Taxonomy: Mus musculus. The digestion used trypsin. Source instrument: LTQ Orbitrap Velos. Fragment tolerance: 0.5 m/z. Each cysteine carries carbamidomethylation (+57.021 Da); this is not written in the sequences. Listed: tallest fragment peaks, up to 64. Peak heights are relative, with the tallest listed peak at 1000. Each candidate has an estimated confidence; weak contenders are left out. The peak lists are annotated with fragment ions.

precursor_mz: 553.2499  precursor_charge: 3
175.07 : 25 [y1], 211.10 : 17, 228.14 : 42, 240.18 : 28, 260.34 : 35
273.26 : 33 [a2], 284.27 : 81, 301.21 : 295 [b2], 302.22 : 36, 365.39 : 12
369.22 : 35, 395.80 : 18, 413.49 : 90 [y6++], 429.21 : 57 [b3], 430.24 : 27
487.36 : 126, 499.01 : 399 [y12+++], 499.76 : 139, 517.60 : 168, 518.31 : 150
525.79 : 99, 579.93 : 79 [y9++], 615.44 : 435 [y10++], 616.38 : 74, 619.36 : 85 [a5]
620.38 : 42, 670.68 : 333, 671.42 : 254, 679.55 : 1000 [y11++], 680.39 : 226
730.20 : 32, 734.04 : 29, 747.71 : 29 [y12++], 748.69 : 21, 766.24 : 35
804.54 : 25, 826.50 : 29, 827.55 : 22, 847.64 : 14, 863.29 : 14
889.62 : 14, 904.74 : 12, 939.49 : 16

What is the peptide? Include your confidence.
YHQAFADRDYSER
Confidence: very high, 99%